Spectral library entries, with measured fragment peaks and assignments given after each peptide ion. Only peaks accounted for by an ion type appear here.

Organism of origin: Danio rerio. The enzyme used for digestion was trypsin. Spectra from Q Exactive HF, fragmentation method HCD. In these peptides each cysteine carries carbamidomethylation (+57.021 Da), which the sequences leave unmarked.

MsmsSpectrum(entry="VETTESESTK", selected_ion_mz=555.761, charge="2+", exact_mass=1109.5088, peaks=[(129.103, 9, "y1-H2O"), (130.087, 3, "y1-NH3"), (147.113, 7, "y1"), (175.106, 2, "internal TT-CO"), (185.093, 5, "internal TT-H2O"), (201.124, 73, "a2"), (203.103, 4, "internal TT"), (213.088, 3, "internal ET-H2O"), (229.119, 52, "b2"), (230.149, 2, "y2-H2O"), (231.098, 4, "internal ET"), (248.161, 5, "y2"), (312.155, 2, "b3-H2O"), (330.167, 5, "b3"), (335.193, 13, "y3"), (382.175, 2, "y7-H2O++"), (391.181, 3, "y7++"), (432.701, 2, "y8-H2O++"), (446.222, 2, "y4-H2O"), (464.236, 4, "y4"), (497.226, 2, "y9-H2O++"), (533.257, 2, "y5-H2O"), (546.757, 7, "prec-H2O++"), (551.268, 22, "y5"), (662.302, 5, "y6-H2O"), (680.310, 19, "y6"), (763.352, 2, "y7-H2O"), (781.358, 27, "y7"), (864.399, 7, "y8-H2O"), (882.407, 100, "y8"), (993.439, 13, "y9-H2O"), (1011.451, 20, "y9")])
Match confidence: 99%